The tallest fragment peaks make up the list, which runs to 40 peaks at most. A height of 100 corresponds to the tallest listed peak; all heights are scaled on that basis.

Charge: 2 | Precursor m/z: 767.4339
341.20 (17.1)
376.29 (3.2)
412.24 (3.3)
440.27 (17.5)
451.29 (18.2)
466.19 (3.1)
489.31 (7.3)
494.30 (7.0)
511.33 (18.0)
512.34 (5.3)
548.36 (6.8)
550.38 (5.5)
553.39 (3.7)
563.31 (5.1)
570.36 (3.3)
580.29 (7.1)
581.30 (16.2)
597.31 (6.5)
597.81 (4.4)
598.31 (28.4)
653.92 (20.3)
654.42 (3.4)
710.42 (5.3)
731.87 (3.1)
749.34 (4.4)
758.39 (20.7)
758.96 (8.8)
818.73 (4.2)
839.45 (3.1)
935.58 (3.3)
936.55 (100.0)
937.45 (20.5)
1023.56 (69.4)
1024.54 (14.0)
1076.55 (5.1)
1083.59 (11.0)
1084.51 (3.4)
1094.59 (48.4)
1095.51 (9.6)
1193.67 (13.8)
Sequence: NILVASPEC[+57.0215]VK[+304.2071]
Match confidence: firm
PTMs: carbamidomethylation on C9 and a TMTpro tag on K11 | Formula: C61[13C]7H117N15[15N]2O20S | Calculated mass: 1532.8557 Da | Error: -1.6 ppm | Matched intensity: 88% | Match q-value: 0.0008 | Taxon: Homo sapiens | Residues the ladder does not order: N1-I2
Interpreted peaks:
451.29 → y1
550.38 → y2
710.42 → y3
839.45 → y4
936.55 → y5
1023.56 → y6
1094.59 → y7
1193.67 → y8
597.31 → y8(2+)
653.92 → y9(2+)
341.20 → b3
440.27 → b4
511.33 → b5
598.31 → b6
1083.59 → b10
1076.55 → y7-H2O
494.30 → b5-NH3
580.29 → b6-H2O
581.30 → b6-NH3
412.24 → a4
570.36 → a6
758.39 → precursor-H2O(2+)
937.45 → y5 M+1
1024.54 → y6 M+1
1084.51 → b10 M+1
1095.51 → y7 M+1

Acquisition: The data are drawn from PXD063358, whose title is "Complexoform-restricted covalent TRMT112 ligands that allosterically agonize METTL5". Derived from Homo sapiens. Conditions of this sample: strain: Ramos; material: cells; extract: streptavidin enrichment of probe-labelled proteins (protein-directed ABPP); method: TMT multiplex, MS3, Orbitrap; multiplexed conditions: DMSO or competitors FWG-1A, FWG-1B, FWG-2A, FWG-2B (50 µM, 3 h) followed by alkyne probes FWG-3A, FWG-3B, FWG-4A, FWG-4B (10 µM, 1 h); fraction: 06. The protease here was trypsin. Which fragmentation method? CID. Low-resolution MS/MS; allow 0.5 m/z on fragment masses.